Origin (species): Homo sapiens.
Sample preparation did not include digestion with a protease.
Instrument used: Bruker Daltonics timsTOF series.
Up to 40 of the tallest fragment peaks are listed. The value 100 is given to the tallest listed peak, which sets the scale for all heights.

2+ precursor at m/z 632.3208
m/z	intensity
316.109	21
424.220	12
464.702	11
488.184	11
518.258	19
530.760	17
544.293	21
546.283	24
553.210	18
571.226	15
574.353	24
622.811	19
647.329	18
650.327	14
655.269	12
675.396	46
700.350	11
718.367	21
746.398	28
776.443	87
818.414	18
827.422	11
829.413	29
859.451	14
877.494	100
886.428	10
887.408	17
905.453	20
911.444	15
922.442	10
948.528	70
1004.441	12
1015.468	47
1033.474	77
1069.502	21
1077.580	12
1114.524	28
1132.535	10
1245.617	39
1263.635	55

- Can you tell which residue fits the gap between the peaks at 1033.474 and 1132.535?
  Observed 99.061, residue mass 99.068, matched to valine (V).

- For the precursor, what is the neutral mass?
  1262.627 Da; that is (m/z − 1.00728) times 2.

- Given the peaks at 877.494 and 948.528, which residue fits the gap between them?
  The residue mass of alanine (A) is 71.037, which matches the gap of 71.034.

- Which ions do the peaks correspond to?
  y5 574.353; y6 675.396; y7 776.443; y8 877.494; y9 948.528; y10 1077.580; b3 316.109; b5 488.184; b10 1033.474; b11 1132.535; b6-H2O 571.226; b9-H2O 887.408; b10-H2O 1015.468; b11-H2O 1114.524; precursor 1263.635

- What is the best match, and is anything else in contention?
  GEEATTTKSQVL - firm, 99%